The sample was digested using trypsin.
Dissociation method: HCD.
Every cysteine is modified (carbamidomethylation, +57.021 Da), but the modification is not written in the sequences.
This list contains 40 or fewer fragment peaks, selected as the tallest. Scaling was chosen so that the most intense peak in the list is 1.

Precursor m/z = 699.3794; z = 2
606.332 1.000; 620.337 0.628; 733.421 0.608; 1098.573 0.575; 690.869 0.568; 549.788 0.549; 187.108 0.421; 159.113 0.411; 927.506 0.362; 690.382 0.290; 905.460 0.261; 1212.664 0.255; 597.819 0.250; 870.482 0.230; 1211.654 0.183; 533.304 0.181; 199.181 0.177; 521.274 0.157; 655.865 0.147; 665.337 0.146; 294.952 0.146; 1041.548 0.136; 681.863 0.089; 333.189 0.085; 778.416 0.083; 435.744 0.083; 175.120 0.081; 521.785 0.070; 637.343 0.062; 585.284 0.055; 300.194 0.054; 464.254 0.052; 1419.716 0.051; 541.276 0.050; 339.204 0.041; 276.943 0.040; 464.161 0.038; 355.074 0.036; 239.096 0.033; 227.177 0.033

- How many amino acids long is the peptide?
  The peptide is 14 residues long.

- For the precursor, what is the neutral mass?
  The m/z less the proton mass (1.00728), all multiplied by 2, is 1396.744 Da.

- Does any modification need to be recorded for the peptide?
  No reportable modification.

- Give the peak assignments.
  {"175.120": "y1 +R", "333.189": "y3 +GT", "533.304": "y5 +SL", "620.337": "y6 +S", "733.421": "y7 +L", "870.482": "y8 +H", "435.744": "y8²⁺", "927.506": "y9 +G", "464.254": "y9²⁺", "1041.548": "y10 +N", "521.274": "y10²⁺", "1098.573": "y11 +G", "549.788": "y11²⁺", "1211.654": "y12 +L", "606.332": "y12²⁺", "655.865": "y13²⁺ +V", "187.108": "b2 +SV", "300.194": "b3 +L", "665.337": "b7", "778.416": "b8 +L", "541.276": "y11-NH3²⁺", "597.819": "y12-NH3²⁺", "339.204": "b4-H2O", "159.113": "a2", "637.343": "a7", "690.382": "p-H2O²⁺", "690.869": "p-NH3²⁺", "1212.664": "y12 M+1"}

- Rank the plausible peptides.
  SVLGNGHLSSLGTR, 0.99

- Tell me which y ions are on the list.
  y1, y3, y5, y6, y7, y8, y9, y10, y11, y12 and y13.

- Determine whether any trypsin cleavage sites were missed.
  It has none.